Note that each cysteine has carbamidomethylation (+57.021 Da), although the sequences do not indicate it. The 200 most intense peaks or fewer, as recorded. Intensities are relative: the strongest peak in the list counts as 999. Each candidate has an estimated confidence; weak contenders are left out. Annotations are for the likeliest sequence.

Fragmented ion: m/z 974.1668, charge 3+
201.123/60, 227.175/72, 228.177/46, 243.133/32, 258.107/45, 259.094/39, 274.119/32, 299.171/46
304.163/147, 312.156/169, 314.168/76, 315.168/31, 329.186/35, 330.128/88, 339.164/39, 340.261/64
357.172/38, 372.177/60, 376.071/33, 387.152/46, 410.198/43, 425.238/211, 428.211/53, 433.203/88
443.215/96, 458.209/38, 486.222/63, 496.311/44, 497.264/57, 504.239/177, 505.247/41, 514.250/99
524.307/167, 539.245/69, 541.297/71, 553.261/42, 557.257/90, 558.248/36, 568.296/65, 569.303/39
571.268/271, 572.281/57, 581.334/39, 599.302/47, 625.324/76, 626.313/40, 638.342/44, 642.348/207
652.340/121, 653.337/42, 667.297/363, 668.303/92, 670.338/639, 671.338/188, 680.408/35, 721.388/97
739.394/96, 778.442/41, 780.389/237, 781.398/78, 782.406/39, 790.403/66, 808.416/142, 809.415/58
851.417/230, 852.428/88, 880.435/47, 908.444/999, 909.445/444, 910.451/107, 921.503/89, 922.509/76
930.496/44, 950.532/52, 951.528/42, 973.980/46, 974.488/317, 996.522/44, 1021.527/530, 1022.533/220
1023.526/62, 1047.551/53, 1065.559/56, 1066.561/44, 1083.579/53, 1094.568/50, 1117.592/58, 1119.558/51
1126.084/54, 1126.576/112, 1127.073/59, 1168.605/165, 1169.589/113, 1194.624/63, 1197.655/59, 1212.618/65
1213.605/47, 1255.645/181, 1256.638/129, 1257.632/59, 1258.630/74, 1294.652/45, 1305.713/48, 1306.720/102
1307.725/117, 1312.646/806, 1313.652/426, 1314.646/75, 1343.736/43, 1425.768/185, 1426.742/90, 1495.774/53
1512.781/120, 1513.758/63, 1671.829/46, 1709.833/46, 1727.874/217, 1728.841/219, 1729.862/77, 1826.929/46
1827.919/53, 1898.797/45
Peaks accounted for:
y2: 304.163
y3: 433.203
y4: 504.239
y5: 667.297
y6: 780.389
y7: 851.417
y8: 908.444
y9: 1021.527
y10: 1168.605
y11: 1255.645
y12: 1312.646
y14: 1512.781
y17: 1727.874
y18: 1826.929
y22 2+: 1126.084
b3: 314.168
b4: 443.215
b5: 514.250
b6: 571.268
b7: 670.338
b11: 1094.568
b16: 1495.774
y4-H2O: 486.222
y12-H2O: 1294.652
y17-H2O: 1709.833
y22-NH3 2+: 1117.592
b6-H2O: 553.261
b7-H2O: 652.340
a7: 642.348
int SI: 201.123
int LE: 243.133
int EAG: 258.107
int EE: 259.094
int PVD: 312.156
int EEA: 330.128
int LEE: 372.177
int EEAG: 387.152
int PVDL: 425.238
int PVDLV: 524.307
b3 isotope: 315.168
y4 isotope: 505.247
y5 isotope: 668.303
b7 isotope: 671.338
y6 isotope: 781.398
y6 2nd isotope: 782.406
y7 isotope: 852.428
y8 isotope: 909.445
y8 2nd isotope: 910.451
y9 isotope: 1022.533
y22 2+ isotope: 1126.576
y22 2+ 2nd isotope: 1127.073
y11 isotope: 1256.638
y11 2nd isotope: 1257.632
y11 3rd isotope: 1258.630
y12 isotope: 1313.652
y12 2nd isotope: 1314.646
y18 isotope: 1827.919
Best hit: ALEEAGVPVDLVGGTSIGSFIGALYAEER
Confidence: very high, 99%
Competing matches: none
Modifications: none; Chemical formula: C130H206N32O44; Error: -2.7 ppm; Intensity explained: 69%; Backbone bonds with an ion: 20 of 28; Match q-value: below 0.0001; Order taken from the database: A1-E3, P8-L11, G13-T15, E28-R29

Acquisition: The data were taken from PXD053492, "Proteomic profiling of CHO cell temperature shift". Species of origin: Cricetulus griseus. Sample conditions: strain: CHO-K1 (monoclonal antibody producing); material: cells; medium: SFM-II; treatment: temperature shift to 31 °C. enzyme=trypsin. Note that the data were acquired on Orbitrap Eclipse with HCD fragmentation.